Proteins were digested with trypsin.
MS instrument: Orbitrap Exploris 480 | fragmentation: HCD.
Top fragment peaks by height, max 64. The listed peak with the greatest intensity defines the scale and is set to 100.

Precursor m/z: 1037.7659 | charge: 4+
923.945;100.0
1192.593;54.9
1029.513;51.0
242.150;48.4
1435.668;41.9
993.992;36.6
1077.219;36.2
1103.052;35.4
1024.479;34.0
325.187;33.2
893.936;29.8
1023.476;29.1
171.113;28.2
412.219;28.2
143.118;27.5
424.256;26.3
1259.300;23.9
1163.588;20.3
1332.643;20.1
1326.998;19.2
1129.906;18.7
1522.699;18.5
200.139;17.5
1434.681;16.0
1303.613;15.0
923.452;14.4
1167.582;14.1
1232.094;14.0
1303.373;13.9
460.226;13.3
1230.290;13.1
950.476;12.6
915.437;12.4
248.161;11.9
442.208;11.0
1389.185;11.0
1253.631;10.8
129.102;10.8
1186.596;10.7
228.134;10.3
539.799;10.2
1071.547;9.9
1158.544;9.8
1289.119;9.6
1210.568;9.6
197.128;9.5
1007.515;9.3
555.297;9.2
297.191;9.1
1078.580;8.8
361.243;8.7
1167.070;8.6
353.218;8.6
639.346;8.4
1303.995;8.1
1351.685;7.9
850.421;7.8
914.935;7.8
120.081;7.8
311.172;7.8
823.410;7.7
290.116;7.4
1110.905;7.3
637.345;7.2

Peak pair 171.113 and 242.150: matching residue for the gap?
The interval measures 71.037 and matches alanine (A), residue mass 71.037.

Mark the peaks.
120.081  immonium F
129.102  y1-H2O
143.118  a2
171.113  b2
242.150  b3
248.161  y2
290.116  internal AMS
361.243  y3
442.208  b5-H2O
460.226  b5
539.799  y9++
555.297  b6-H2O
637.345  y5
850.421  y15++
893.936  y16++
950.476  y17++
993.992  y18++
1029.513  y19++
1077.219  y29+++
1078.580  y9
1103.052  y20++
1110.905  y30+++
1129.906  y31+++
1158.544  y21-NH3++
1163.588  y32+++
1167.070  y21++
1192.593  y33+++
1230.290  y34+++
1259.300  y35+++
1289.119  y23++
1332.643  y24++
1351.685  y12
1389.185  y25++

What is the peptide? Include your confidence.
AVAMSISTGTPLNKLSDEQFASISNAYGTDARDVFELTK - very strong, 99%
Another precursor seems to contribute: NIPVQSPQWPAMFAMAER/2 at m/z 1037.01, with b2 228.134, b3 325.187, b4 424.256, b6 639.346, y9 1023.476